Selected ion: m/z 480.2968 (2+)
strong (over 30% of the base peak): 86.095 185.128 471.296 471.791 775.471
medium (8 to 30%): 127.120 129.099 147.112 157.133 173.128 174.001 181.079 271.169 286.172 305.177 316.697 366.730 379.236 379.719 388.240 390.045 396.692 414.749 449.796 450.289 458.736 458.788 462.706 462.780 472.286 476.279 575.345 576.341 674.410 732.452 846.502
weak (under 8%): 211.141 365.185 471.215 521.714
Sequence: IATVVK[+43.0058]SAK, probability 90%
Error: -2.2 ppm; Explained intensity: 66%; Bonds covered: 7 of 8; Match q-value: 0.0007; From protein: 60S acidic ribosomal protein P1-1 (L484_003256, W9RA28); Observed mass: 958.579 Da
Assignments: 147.112 is y1; 305.177 is y3; 476.279 is y4; 575.345 is y5; 674.410 is y6; 775.471 is y7; 388.240 is y7++; 846.502 is y8; 185.128 is b2; 286.172 is b3; 379.236 is y7-H2O++; 379.719 is y7-NH3++; 414.749 is y8-H2O++; 157.133 is a2; 471.296 is p-H2O++; 471.791 is p-NH3++; 86.095 is imm(L/I)

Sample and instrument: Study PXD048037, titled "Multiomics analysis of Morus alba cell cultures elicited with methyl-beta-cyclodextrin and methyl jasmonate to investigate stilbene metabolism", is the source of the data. organism=Morus alba. Recorded for this sample: material: suspension culture cells; extract: total protein, phenol extraction, tryptic digest. The peptides result from digestion with trypsin. The peptide ions were fragmented by CID; the mass spectrometer was 6550 iFunnel Q-TOF LC/MS.